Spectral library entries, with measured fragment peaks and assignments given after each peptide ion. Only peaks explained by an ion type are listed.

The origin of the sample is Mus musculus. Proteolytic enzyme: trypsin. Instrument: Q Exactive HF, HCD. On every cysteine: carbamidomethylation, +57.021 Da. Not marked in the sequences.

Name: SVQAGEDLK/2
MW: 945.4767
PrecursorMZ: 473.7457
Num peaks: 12
129.102 100 y1-H2O
130.086 8 y1-NH3
147.112 16 y1
159.112 87 a2
187.107 42 b2
260.196 30 y2
371.689 12 y7-H2O++
375.223 9 y3
561.287 15 y5
632.324 16 y6
743.356 17 y7-NH3
760.381 10 y7
P(correct): 99%

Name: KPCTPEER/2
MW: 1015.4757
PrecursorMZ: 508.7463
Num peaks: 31
133.043 5 imm C(cam)
158.092 5 y1-NH3
175.119 38 y1
208.143 4 b2-H2O
209.128 8 b2-NH3
226.154 16 b2
227.102 2 PE internal
230.095 10 PC-CO internal
258.090 17 PC internal
262.085 3 CT internal
286.150 3 y2-H2O
304.161 46 y2
307.150 6 y5-H2O++
359.138 9 PCT internal
368.175 3 b3-H2O
386.186 2 b3
396.170 3 y6++
435.692 6 y7-H2O++
444.697 64 y7++
499.739 20 parent-H2O++
500.234 24 parent-NH3++
513.231 6 y4-NH3
530.256 32 y4
585.235 4 PCTPE internal
631.303 30 y5
696.300 2 b6-NH3
713.330 7 b6
791.335 50 y6
842.371 4 b7
871.361 4 y7-NH3
888.388 100 y7
P(correct): 99%

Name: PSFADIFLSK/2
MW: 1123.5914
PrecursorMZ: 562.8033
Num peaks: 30
120.081 100 imm F
129.102 41 y1-H2O
130.086 28 y1-NH3
147.113 37 y1
157.097 100 a2
167.081 47 b2-H2O
173.128 21 LS-CO internal
185.092 98 b2
201.123 17 LS internal
207.113 12 SF-CO internal
216.134 16 y2-H2O
234.144 77 y2
235.106 10 SF internal
261.160 14 IF internal
300.152 12 ADI internal
314.148 33 b3-H2O
332.158 16 b3
334.138 18 FAD internal
347.228 50 y3
376.185 15 DIF internal
421.170 23 SFAD internal
447.222 31 FADI internal
494.297 55 y4
518.224 32 b5
607.383 26 y5
631.301 12 b6
722.410 30 y6
793.443 37 y7
940.510 47 y8
1027.543 86 y9
P(correct): 99%

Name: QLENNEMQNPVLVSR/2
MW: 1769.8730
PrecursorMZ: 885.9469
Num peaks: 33
169.133 10 PV-CO internal
175.118 38 y1
197.128 38 PV internal
214.154 50 a2
224.139 17 b2-H2O
225.121 19 b2-NH3
226.081 10 EN-H2O internal
229.092 7 NN internal
242.149 26 b2
244.092 14 EN internal
262.150 100 y2
353.180 14 b3-H2O
354.164 6 b3-NH3
358.135 9 ENN internal
361.218 49 y3
371.192 12 b3
467.223 7 b4-H2O
474.302 46 y4
487.180 6 ENNE internal
582.249 16 b5-NH3
670.423 77 y6
711.294 37 b6-NH3
784.472 42 y7
842.338 7 b7-NH3
876.935 48 parent-H2O++
895.488 9 y8-NH3
912.527 40 y8
1043.561 45 y9
1084.443 7 b9-NH3
1172.608 23 y10
1286.643 17 y11
1400.705 25 y12
1529.737 24 y13
P(correct): 99%

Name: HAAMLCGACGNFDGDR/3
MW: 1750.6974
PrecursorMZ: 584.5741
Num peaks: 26
120.081 41 imm F
129.066 41 GA internal
133.043 100 imm C(cam)
158.092 9 y1-NH3
175.118 88 y1
209.103 23 b2
218.060 12 CG internal
262.636 10 b5++
280.139 19 b3
289.096 30 CGA internal
290.143 18 y2
347.166 78 y3
411.180 66 b4
462.193 32 y4
496.270 11 a5
524.265 41 b5
609.261 27 y5
684.297 13 b6
723.304 18 y6
741.320 50 b7
763.298 11 y7-NH3
780.326 69 y7
812.352 24 b8
923.328 12 y8-NH3
940.353 47 y8
1068.421 14 y10
P(correct): 99%